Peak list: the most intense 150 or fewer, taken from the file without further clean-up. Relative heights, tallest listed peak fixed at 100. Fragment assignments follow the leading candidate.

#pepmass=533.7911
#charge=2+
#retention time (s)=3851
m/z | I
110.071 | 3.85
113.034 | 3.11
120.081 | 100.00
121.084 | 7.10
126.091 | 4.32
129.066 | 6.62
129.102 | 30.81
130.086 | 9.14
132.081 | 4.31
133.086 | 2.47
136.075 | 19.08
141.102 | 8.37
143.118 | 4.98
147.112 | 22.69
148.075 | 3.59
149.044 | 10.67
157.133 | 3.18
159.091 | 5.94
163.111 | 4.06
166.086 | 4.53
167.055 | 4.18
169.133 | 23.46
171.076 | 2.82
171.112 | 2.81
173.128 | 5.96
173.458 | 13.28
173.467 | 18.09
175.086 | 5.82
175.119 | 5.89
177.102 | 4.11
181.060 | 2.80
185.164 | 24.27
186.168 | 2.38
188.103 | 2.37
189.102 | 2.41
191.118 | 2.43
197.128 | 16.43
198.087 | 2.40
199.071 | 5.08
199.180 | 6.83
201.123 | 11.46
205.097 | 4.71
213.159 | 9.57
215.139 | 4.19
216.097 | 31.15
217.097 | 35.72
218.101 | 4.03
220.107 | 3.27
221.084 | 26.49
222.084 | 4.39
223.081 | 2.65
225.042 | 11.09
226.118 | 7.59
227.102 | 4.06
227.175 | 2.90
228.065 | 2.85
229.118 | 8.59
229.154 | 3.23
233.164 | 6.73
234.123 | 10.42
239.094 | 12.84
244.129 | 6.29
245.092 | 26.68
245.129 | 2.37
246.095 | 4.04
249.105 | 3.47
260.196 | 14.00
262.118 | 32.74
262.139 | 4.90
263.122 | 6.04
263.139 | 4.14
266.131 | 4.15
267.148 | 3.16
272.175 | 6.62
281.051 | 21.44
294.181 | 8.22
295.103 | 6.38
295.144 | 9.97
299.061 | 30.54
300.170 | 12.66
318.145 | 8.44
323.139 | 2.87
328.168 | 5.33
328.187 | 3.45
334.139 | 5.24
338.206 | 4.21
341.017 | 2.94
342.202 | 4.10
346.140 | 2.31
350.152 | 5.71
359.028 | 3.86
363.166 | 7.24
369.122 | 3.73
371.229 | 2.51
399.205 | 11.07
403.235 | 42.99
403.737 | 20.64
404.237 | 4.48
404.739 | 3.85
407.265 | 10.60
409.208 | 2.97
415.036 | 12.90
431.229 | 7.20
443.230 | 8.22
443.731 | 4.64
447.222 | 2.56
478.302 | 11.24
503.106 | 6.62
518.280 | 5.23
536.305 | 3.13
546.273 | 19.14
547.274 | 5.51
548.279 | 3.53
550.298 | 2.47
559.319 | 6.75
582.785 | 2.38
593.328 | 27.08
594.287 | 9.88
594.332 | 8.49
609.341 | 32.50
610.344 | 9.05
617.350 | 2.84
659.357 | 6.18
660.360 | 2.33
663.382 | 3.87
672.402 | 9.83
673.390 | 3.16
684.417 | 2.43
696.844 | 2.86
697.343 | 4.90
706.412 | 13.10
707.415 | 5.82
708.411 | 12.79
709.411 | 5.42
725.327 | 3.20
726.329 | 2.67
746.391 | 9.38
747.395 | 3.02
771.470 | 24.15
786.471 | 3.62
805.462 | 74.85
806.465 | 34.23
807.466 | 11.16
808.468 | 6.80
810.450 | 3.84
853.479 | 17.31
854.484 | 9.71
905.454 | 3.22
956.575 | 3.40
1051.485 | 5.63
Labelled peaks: y1 +K 147.112, y2 +I 260.196, y3 +F 407.265, y4 +A 478.302, y5 +M 609.341, y6 +V 708.411, y7 +P 805.462, y7^2+ 403.235, b2 +FN 262.118, y1-H2O 129.102, y1-NH3 130.086, b2-NH3 245.092, a2 234.123, internal PVM 328.168, internal MAF 350.152, internal PVMA 399.205, internal PVMAF 546.273, internal PVMAFI 659.357, imm. F 120.081, imm. F isotope 121.084, b2-NH3 isotope 246.095, b2 isotope 263.122, y7^2+ isotope 403.737, y7^2+ 2nd isotope 404.237, y7^2+ 3rd isotope 404.739, internal PVMAF isotope 547.274, internal PVMAF 2nd isotope 548.279, y5 isotope 610.344, internal PVMAFI isotope 660.360, y6 isotope 709.411, y7 isotope 806.465, y7 2nd isotope 807.466, y7 3rd isotope 808.468
Likeliest peptide: FNPVMAFIK
Conf.: almost certain, 99%
Could also be: none found
PTMs: none; Molecular formula: C52H79N11O11S; Matched intensity: 41%; Measured neutral mass: 1065.568 Da; Order not shown by the fragments: F1-N2

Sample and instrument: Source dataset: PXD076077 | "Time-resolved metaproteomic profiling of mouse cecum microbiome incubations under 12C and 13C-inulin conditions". The peptides result from digestion with trypsin. Precursors were fragmented using HCD; instrument: Orbitrap Fusion.